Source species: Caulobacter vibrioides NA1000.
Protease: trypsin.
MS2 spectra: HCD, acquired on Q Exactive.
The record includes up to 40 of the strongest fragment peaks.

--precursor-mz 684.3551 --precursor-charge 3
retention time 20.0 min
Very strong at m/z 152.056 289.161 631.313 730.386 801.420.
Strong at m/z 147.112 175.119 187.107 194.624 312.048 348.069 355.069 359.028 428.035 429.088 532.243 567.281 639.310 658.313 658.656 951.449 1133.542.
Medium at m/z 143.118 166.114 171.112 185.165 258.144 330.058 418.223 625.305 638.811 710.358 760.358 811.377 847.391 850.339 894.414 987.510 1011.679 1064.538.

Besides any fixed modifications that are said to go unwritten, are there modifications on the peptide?
None to report.

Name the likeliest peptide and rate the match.
1. IVTEHQADGISVAVVQDNR [99%]

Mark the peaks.
int(GI-CO)	143.118
int(GI)	171.112
y1+	175.119
a2+	185.165
int(SV)	187.107
int(GIS)	258.144
y2+	289.161
y4+	532.243
b11-H2O++	567.281
y5+	631.313
y6+	730.386
y7+	801.420
b8+	894.414
b9+	951.449
y9+	987.510
b10+	1064.538
b11-H2O+	1133.542

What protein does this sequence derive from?
Beta-lactamase (CCNA_00611, A0A0H3C672), residues 45 to 63.

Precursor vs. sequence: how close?
The calculated m/z is 684.3554, so the error is -0.4 ppm.